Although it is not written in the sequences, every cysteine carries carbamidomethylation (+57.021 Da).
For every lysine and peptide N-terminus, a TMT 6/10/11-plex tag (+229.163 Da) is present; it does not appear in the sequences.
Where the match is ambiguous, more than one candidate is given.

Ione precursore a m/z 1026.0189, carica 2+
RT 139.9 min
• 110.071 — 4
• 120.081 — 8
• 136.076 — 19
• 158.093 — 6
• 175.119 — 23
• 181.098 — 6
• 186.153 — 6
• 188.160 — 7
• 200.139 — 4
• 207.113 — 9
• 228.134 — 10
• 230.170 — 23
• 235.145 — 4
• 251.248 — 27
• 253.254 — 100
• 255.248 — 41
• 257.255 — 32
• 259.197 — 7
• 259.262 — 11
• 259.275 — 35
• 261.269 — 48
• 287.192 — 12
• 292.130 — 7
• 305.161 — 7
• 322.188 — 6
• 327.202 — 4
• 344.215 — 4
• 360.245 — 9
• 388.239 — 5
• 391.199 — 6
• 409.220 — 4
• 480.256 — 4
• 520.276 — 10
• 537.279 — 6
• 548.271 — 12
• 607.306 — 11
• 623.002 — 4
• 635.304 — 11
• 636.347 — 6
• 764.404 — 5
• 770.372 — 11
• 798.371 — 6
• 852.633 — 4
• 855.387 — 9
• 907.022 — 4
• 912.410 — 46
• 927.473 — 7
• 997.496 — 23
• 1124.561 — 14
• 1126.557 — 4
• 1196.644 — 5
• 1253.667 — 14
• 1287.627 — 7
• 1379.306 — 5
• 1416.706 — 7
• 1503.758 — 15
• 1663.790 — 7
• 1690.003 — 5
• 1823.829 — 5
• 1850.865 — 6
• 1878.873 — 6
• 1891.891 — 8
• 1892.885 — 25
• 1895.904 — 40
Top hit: GTCSYGGIVYQVGASFR
Match probability: 99%
Other contenders: n/a
Mods: only the fixed ones | Precursor error: +4.3 ppm | Explained intensity: 42% | Bonds covered: 15 of 16 | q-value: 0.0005 | Protein: VWFC domain-containing protein (MGAL_10B074676, A0A8B6EZH8) | Protein positions: 157-173 | Protein's organism: Mytilus galloprovincialis | Residues whose order the peaks leave open: I8-V9
Interpreted peaks:
• 110.071 — 4 ?
• 120.081 — 8 Imm-F
• 136.076 — 19 Imm-Y
• 158.093 — 6 y1-NH3
• 175.119 — 23 y1
• 181.098 — 6 ?
• 186.153 — 6 ?
• 188.160 — 7 ?
• 200.139 — 4 ?
• 207.113 — 9 ?
• 228.134 — 10 int GGI
• 230.170 — 23 cleaved tag
• 235.145 — 4 ?
• 251.248 — 27 ?
• 253.254 — 100 ?
• 255.248 — 41 ?
• 257.255 — 32 ?
• 259.197 — 7 a1
• 259.262 — 11 ?
• 259.275 — 35 ?
• 261.269 — 48 ?
• 287.192 — 12 b1
• 292.130 — 7 ?
• 305.161 — 7 y2-NH3
• 322.188 — 6 y2
• 327.202 — 4 int GGIV
• 344.215 — 4 ?
• 360.245 — 9 a2
• 388.239 — 5 b2
• 391.199 — 6 int VYQ
• 409.220 — 4 y3
• 480.256 — 4 y4
• 520.276 — 10 a3
• 537.279 — 6 y5
• 548.271 — 12 b3
• 607.306 — 11 a4
• 623.002 — 4 ?
• 635.304 — 11 b4
• 636.347 — 6 y6
• 764.404 — 5 y7
• 770.372 — 11 a5
• 798.371 — 6 b5
• 852.633 — 4 ?
• 855.387 — 9 b6
• 907.022 — 4 ?
• 912.410 — 46 b7
• 927.473 — 7 y8
• 997.496 — 23 ?
• 1124.561 — 14 b9
• 1126.557 — 4 ?
• 1196.644 — 5 y11
• 1253.667 — 14 y12
• 1287.627 — 7 b10
• 1379.306 — 5 ?
• 1416.706 — 7 ?
• 1503.758 — 15 y14
• 1663.790 — 7 y15
• 1690.003 — 5 ?
• 1823.829 — 5 ?
• 1850.865 — 6 ?
• 1878.873 — 6 ?
• 1891.891 — 8 ?
• 1892.885 — 25 ?
• 1895.904 — 40 ?

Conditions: Organism of origin: Mytilus galloprovincialis. Conditions of this sample: run type: fraction series; material: hemocytes; tmt mix: 5 control and 5 Vibrio splendidus infected pools; fraction: high pH fraction 6. The protease used was trypsin. The mass spectrometer was LTQ Orbitrap Elite.